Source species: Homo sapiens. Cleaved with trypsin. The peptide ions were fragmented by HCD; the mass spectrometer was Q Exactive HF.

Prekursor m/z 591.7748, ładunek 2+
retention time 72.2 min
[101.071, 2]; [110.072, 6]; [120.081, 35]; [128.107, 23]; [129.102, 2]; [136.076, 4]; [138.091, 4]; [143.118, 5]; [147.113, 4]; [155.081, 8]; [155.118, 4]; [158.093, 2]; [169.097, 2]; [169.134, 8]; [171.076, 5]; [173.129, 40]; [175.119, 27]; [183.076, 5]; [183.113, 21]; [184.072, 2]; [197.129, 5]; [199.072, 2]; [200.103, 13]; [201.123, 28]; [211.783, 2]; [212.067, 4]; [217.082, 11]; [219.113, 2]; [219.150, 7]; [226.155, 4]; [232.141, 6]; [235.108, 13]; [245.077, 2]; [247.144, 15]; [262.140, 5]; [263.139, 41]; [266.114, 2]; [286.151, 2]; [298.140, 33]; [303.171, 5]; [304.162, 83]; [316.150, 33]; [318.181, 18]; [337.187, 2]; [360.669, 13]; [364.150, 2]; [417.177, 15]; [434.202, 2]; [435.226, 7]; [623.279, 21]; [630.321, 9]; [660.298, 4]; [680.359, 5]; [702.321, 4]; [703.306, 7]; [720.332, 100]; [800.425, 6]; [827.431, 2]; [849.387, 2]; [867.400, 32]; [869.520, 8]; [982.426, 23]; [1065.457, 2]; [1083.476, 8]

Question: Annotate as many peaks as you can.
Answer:
- 120.08: F immonium
- 155.08: PG internal
- 158.09: y1-NH3
- 173.13: a2
- 175.12: y1
- 183.11: b2-H2O
- 199.07: TD-H2O internal
- 201.12: b2
- 217.08: TD internal
- 245.08: DE internal
- 286.15: y2-H2O
- 298.14: b3-H2O
- 304.16: y2
- 316.15: b3
- 360.67: y6++
- 364.15: TDF internal
- 417.18: DFPG internal
- 434.20: y7++
- 623.28: y5
- 702.32: y6-H2O
- 703.31: y6-NH3
- 720.33: y6
- 849.39: y7-H2O
- 867.40: y7
- 982.43: y8
- 1065.46: y9-H2O
- 1083.48: y9

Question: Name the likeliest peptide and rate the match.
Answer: {"VTDFPGFDER": 0.99}

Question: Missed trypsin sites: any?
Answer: No.

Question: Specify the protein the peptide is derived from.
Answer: Annexin A5 (ANXA5, P08758), residues 9 to 18.